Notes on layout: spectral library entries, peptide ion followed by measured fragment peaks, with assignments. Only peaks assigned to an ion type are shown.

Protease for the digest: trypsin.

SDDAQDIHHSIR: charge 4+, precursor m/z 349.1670
(988.4996, 100%) <y8-NH3>, (512.2947, 86%) <y4>, (649.3533, 58%) <y5>, (110.0711, 48%) <imm(H)>, (375.2360, 30%) <y3>
(203.0663, 28%) <b2>, (877.4655, 27%) <y7>, (159.0764, 26%) <int DA-CO>, (318.0930, 22%) <b3>, (762.4392, 17%) <y6>
(231.0615, 14%) <int DD>, (1076.5571, 12%) <y9>, (1005.5245, 10%) <y8>, (101.0708, 8%) <imm(Q)>, (187.0710, 7%) <int DA>
(201.1229, 7%) <int SI>, (389.1312, 6%) <b4>, (366.1779, 5%) <int DIH>, (288.2040, 5%) <y2>, (300.0843, 4%) <b3-H2O>
(251.1510, 4%) <int IH>
Confidence in the match: very high, 99%

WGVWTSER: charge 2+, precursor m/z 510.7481
(834.4171, 100%) <y7>, (678.3202, 71%) <y5>, (159.0914, 67%) <imm(W)>, (492.2411, 44%) <y4>, (244.1106, 36%) <b2>
(777.3888, 25%) <y6>, (175.1206, 24%) <y1>, (391.1922, 13%) <y3>, (816.3904, 10%) <y7-H2O>
Confidence in the match: very high, 99%

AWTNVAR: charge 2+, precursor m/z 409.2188
(560.3152, 100%) <y5>, (230.1293, 26%) <a2>, (175.1189, 22%) <y1>, (459.2649, 21%) <y4>, (258.1251, 15%) <b2>
(345.2255, 7%) <y3>, (246.1564, 6%) <y2>, (729.3719, 5%) <y6-NH3>, (442.2423, 4%) <y4-NH3>
Confidence in the match: very high, 99%

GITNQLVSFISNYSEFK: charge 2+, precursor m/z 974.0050
(1221.5786, 100%) <y10>, (1320.6462, 74%) <y11>, (874.3949, 46%) <y7>, (987.4778, 28%) <y8>, (1433.7433, 28%) <y12>
(1134.5514, 25%) <y9>, (120.0806, 19%) <imm(F)>, (673.3176, 17%) <y5>, (510.2611, 15%) <y4>, (610.3156, 14%) <b6-NH3>
(497.2346, 14%) <b5-NH3>, (294.1814, 13%) <y2>, (147.1126, 12%) <y1>, (514.2632, 11%) <b5>, (457.2401, 10%) <int ITNQ>
(216.0971, 10%) <int TN>, (143.1172, 10%) <a2>, (171.1133, 10%) <b2>
Confidence in the match: high, 90%